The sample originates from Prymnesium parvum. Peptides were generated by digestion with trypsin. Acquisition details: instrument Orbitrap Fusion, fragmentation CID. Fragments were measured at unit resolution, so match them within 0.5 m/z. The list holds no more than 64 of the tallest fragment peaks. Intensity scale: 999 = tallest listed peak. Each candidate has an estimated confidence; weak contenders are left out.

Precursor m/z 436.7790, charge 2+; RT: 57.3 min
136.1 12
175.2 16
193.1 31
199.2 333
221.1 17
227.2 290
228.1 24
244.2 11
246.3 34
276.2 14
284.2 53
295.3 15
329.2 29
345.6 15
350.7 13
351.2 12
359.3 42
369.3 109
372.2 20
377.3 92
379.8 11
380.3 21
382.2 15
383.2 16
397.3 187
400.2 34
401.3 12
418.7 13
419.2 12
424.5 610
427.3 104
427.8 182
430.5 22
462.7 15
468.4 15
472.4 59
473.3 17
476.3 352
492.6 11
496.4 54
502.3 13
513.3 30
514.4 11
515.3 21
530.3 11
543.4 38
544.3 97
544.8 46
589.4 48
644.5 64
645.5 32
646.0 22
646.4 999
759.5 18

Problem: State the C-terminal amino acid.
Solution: The residue is arginine (R).

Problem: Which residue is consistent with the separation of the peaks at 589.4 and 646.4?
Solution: The residue mass of glycine (G) is 57.0, which matches the gap of 57.0.

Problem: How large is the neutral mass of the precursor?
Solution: It is 871.543 Da, since (m/z − 1.00728) × 2 gives that value.

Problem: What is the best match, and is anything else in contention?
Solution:
#1 LIGIVTTR (prob. 99%)

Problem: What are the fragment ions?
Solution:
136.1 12 unassigned
175.2 16 unassigned
193.1 31 unassigned
199.2 333 a2+
221.1 17 unassigned
227.2 290 b2+
228.1 24 unassigned
244.2 11 unassigned
246.3 34 unassigned
276.2 14 unassigned
284.2 53 b3+
295.3 15 unassigned
329.2 29 unassigned
345.6 15 unassigned
350.7 13 unassigned
351.2 12 unassigned
359.3 42 y3-H2O+
369.3 109 a4+
372.2 20 unassigned
377.3 92 y3+
379.8 11 unassigned
380.3 21 unassigned
382.2 15 unassigned
383.2 16 unassigned
397.3 187 b4+
400.2 34 unassigned
401.3 12 unassigned
418.7 13 unassigned
419.2 12 unassigned
424.5 610 unassigned
427.3 104 unassigned
427.8 182 p-H2O++
430.5 22 unassigned
462.7 15 unassigned
468.4 15 unassigned
472.4 59 unassigned
473.3 17 unassigned
476.3 352 y4+
492.6 11 unassigned
496.4 54 b5+
502.3 13 unassigned
513.3 30 unassigned
514.4 11 unassigned
515.3 21 unassigned
530.3 11 unassigned
543.4 38 unassigned
544.3 97 unassigned
544.8 46 unassigned
589.4 48 y5+
644.5 64 unassigned
645.5 32 unassigned
646.0 22 unassigned
646.4 999 y6+
759.5 18 unassigned

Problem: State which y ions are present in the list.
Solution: y3, y4, y5 and y6.

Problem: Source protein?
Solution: Inosine-5'-monophosphate dehydrogenase (AB1Y20_001131, A0AB34KB32), residues 173 to 180.